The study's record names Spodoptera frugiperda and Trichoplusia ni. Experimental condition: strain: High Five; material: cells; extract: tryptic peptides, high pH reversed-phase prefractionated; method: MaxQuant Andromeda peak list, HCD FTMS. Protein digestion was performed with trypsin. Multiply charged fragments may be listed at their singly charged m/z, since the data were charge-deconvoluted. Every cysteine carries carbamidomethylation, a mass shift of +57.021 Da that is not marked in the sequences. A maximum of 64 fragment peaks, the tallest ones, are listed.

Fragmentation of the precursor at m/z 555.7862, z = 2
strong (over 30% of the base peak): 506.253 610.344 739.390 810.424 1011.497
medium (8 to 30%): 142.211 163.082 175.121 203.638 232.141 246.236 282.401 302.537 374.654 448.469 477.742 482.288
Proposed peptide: VGGSAEGAHLGR - confident
PTMs: none
Chemical formula: C45H75N17O16
Calculated monoisotopic mass: 1109.5578 Da
Precursor error: +0.1 ppm
Share of listed intensity explained: 78%
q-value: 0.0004
Residues the ladder does not order: G3-S4, G7-A8, H9-L10
Annotated peaks: 175.121 -> y_1 +R; 232.141 -> y_2 +G; 482.288 -> y_4 +HL; 610.344 -> y_6 +GA; 739.390 -> y_7 +E; 810.424 -> y_8 +A; 477.742 -> y_10^2 +GS; 1011.497 -> y_11 +G; 506.253 -> y_11^2